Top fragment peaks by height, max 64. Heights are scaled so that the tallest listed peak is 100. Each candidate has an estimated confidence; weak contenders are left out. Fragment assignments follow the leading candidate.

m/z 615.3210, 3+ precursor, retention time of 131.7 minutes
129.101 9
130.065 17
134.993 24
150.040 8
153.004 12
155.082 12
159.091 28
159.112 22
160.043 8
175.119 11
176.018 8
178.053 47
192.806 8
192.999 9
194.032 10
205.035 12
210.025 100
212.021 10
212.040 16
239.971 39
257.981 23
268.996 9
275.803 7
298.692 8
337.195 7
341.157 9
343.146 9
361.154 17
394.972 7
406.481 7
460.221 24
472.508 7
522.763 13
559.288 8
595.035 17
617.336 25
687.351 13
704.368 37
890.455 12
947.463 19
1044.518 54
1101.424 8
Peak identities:
* 1044.518 = y10
* 704.368 = y7
* 159.091 = imm W
* 617.336 = y6
* 460.221 = b4
* 947.463 = y9
* 361.154 = b3
* 687.351 = b6
* 522.763 = y10^2
* 890.455 = y8
* 175.119 = y1
* 343.146 = b3-H2O
* 559.288 = b5
Leading candidate: C[Carbamidomethyl]SLVVQIPGWSGLSNAR - 99%
Intensity explained: 36%
Bond coverage: 10 of 16
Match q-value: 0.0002
Precursor neutral mass: 1842.941 Da

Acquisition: Sample origin: Arabidopsis thaliana. Conditions of this sample: material: flowers, immunoprecipitated. Protease used: trypsin. Data were collected on Q Exactive.